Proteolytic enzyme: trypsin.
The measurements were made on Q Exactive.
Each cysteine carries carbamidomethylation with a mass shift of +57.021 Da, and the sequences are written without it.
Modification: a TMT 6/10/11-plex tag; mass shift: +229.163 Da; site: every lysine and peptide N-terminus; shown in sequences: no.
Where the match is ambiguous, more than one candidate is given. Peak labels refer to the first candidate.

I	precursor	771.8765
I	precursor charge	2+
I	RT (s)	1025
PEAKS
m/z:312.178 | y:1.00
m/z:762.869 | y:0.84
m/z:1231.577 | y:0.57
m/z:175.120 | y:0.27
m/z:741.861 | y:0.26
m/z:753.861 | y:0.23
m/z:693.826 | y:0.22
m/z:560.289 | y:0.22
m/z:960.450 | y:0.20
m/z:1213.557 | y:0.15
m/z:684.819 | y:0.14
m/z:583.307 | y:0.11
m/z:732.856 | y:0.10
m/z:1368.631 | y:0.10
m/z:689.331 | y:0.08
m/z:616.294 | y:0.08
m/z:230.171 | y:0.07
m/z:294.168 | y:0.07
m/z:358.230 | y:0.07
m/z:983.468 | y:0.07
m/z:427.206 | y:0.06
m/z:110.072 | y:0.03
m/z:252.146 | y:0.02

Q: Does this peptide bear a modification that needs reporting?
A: The answer is no.

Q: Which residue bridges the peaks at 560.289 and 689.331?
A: Between the peaks lies a gap of 129.042, matching glutamate (E), for which the residue mass is 129.043.

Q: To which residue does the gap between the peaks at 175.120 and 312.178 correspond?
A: The gap equals 137.058 and corresponds to histidine (H), which has a residue mass of 137.059.

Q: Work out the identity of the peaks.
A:
175.120  y_1 +R
312.178  y_2 +H
427.206  y_3 +D
583.307  y_4 +R
983.468  y_8
358.230  b_1 +Q
560.289  b_3 +SD
689.331  b_4 +E
960.450  b_7 +VGD
1231.577  b_9 +RD
616.294  b_9(2+)
1368.631  b_10 +H
684.819  b_10(2+)
294.168  y_2-18
1213.557  b_9-18
762.869  precursor-18(2+)
110.072  imm(H)
230.171  whole tag

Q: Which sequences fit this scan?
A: QSDEVGDRDHR (99%)

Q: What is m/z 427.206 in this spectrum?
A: The ion at m/z 427.206 is y_3, corresponding to the last 3 residues (DHR), charge 1+.

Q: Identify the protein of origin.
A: Alpha-taxilin (TXLNA, P40222), residues 147 to 157.